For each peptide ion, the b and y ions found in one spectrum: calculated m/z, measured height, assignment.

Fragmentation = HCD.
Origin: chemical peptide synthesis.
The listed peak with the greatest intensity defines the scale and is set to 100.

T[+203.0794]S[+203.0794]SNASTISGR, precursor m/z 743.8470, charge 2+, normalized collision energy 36
175.1190 22 y(1)+
232.1404 11 y(2)+
319.1725 39 y(3)+
432.2565 24 y(4)+
533.3042 41 y(5)+
620.3362 80 y(6)+
691.3734 100 y(7)+
805.4163 25 y(8)+
892.4483 61 y(9)+

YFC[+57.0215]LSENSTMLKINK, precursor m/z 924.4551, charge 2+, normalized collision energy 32
147.1128 17 y(1)+
261.1557 57 y(2)+
311.1390 54 b(2)+
374.2398 42 y(3)+
471.1697 100 b(3)+
502.3347 46 y(4)+
584.2537 5 b(4)+
615.4188 20 y(5)+
632.8319 7 y(11)++
689.3740 5 y(12)++
746.4593 12 y(6)+
769.3893 33 y(13)++
842.9235 8 y(14)++
847.5070 11 y(7)+
934.5390 19 y(8)+
1001.4033 4 b(8)+
1048.5819 28 y(9)+
1177.6245 32 y(10)+
1264.6566 80 y(11)+
1377.7406 35 y(12)+
1537.7712 24 y(13)+
1587.7545 9 b(13)+

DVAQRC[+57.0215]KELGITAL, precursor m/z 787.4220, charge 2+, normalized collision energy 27
132.1019 4 y(1)+
203.1390 10 y(2)+
215.1026 40 b(2)+
286.1397 14 b(3)+
304.1867 22 y(3)+
414.1983 4 b(4)+
474.2922 6 y(5)+
494.2375 12 b(8)++
550.7795 18 b(9)++
570.2994 21 b(5)+
579.2902 30 b(10)++
587.3763 8 y(6)+
635.8323 70 b(11)++
680.3743 14 y(12)++
686.3561 59 b(12)++
716.4189 6 y(7)+
721.8746 100 b(13)++
729.9085 26 y(13)++
730.3301 9 b(6)+
858.4250 28 b(7)+
987.4677 34 b(8)+
1100.5518 39 b(9)+
1157.5731 29 b(10)+
1270.6572 35 b(11)+
1359.7413 6 y(12)+
1371.7050 5 b(12)+

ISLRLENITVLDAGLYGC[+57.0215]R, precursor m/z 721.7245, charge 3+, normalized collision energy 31
175.1190 22 y(1)+
201.1234 35 b(2)+
335.1496 5 y(2)+
392.1711 44 y(3)+
413.7427 14 b(7)++
470.2847 14 b(8)++
520.8086 31 b(9)++
555.2344 70 y(4)+
570.3428 11 b(10)++
668.3185 32 y(5)+
684.3983 9 b(12)++
712.4352 11 b(6)+
719.9169 4 b(13)++
725.3399 100 y(6)+
796.3770 65 y(7)+
826.4781 39 b(7)+
911.4040 93 y(8)+
939.5622 30 b(8)+
1024.4880 54 y(9)+
1040.6099 40 b(9)+
1123.5564 17 y(10)+
1139.6783 40 b(10)+
1224.6041 8 y(11)+
1252.7623 5 b(11)+
1495.8479 3 b(14)+

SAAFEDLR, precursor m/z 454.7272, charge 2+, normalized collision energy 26
159.0764 68 b(2)+
175.1190 3 y(1)+
230.1135 30 b(3)+
288.2030 30 y(2)+
340.1741 12 y(5)++
375.6927 11 y(6)++
377.1819 3 b(4)+
403.2299 12 y(3)+
411.2112 2 y(7)++
532.2725 54 y(4)+
679.3409 69 y(5)+
750.3781 100 y(6)+
821.4152 4 y(7)+

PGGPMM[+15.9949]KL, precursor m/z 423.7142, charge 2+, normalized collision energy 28
132.1019 17 y(1)+
155.0815 37 b(2)+
212.1030 25 b(3)+
260.1969 29 y(2)+
309.1557 5 b(4)+
318.1664 5 y(5)++
346.6771 5 y(6)++
358.1669 6 b(7)++
407.2323 17 y(3)+
440.1962 32 b(5)+
538.2728 4 y(4)+
587.2316 24 b(6)+
635.3255 18 y(5)+
692.3470 35 y(6)+
715.3266 12 b(7)+
749.3685 100 y(7)+